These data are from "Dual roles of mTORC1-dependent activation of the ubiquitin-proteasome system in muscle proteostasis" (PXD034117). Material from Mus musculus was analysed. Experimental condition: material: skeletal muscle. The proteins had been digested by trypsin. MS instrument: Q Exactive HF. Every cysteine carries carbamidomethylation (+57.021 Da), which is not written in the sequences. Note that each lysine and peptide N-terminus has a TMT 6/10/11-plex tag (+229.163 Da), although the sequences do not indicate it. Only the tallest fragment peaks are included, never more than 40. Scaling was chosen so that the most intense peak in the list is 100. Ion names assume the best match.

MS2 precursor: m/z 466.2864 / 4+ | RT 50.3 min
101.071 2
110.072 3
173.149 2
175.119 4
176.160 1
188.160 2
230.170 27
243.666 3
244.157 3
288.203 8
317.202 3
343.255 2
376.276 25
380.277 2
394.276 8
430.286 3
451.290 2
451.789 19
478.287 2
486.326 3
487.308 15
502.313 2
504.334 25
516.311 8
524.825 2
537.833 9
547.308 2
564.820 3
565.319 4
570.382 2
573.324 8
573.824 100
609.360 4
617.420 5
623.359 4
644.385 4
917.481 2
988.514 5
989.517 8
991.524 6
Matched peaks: immonium Q at 101.071; intact tag at 230.170; y2-NH3²⁺ at 244.157; b1 at 317.202; y1 at 376.276; b3²⁺ at 394.276; b2 at 430.286; b4²⁺ at 451.789; y8³⁺ at 478.287; y2-H2O at 486.326; y2-NH3 at 487.308; y2 at 504.334; b5²⁺ at 516.311; b6-H2O²⁺ at 564.820; b6²⁺ at 573.824; y3 at 617.420; b7²⁺ at 623.359
Leading candidate: SLKDEDVLQK
Chance of being right: 99%
Modifications: only the fixed ones
Formula: C74[13C]12H147N16[15N]3O25
Precursor mass error: +1.9 ppm
Share of listed intensity explained: 75%
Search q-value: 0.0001
Protein's organism: Mus musculus
Measured neutral mass: 1861.116 Da
Order not shown by the fragments: none